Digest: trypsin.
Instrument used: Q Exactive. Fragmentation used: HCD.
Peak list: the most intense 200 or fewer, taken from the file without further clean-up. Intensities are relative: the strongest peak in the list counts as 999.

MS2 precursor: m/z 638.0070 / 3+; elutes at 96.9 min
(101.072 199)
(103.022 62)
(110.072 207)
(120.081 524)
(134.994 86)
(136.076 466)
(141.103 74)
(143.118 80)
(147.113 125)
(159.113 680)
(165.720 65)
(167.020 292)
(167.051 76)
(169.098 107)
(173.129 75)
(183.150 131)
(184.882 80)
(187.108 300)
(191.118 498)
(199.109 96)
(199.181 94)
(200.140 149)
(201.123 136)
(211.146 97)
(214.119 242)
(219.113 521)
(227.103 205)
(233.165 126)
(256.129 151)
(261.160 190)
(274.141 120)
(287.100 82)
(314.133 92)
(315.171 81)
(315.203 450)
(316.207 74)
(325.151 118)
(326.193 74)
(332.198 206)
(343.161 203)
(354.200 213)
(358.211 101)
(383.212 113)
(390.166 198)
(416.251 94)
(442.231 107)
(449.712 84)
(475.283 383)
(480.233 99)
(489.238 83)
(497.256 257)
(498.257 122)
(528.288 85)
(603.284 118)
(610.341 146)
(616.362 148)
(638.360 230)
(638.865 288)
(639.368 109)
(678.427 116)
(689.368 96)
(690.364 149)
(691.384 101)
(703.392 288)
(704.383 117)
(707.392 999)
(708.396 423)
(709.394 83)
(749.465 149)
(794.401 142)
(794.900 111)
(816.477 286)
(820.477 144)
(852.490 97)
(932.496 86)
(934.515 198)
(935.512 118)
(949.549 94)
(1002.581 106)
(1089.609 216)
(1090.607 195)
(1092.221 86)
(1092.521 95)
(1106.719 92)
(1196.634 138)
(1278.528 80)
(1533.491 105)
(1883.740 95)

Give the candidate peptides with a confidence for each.
- AFLASPEYVNLPINGNGK(+8.01), 0.99

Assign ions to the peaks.
120.081 F immonium, 136.076 Y immonium, 191.118 a2, 219.113 b2, 256.129 internal-ASP, 314.133 internal-SPE, 326.193 y3, 332.198 b3, 354.200 y7++, 383.212 y4, 390.166 internal-PEY, 480.233 y5-NH3, 489.238 internal-PEYV, 497.256 y5, 498.257 y5 13C, 610.341 y6, 690.364 y7-NH3, 707.392 y7, 708.396 y7 13C, 709.394 y7 13C2, 820.477 y8, 934.515 y9, 935.512 y9 13C

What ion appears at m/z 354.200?
Peak m/z 354.200 -> y7++: the last 7 residues (PINGNGK), charge 2+.

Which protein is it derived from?
Glutathione S-transferase P (GSTP1, P09211), residues 192 to 209.

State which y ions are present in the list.
y3, y4, y5, y6, y7, y8 and y9.

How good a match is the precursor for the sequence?
Calculated m/z 638.0067 implies an error of +0.5 ppm.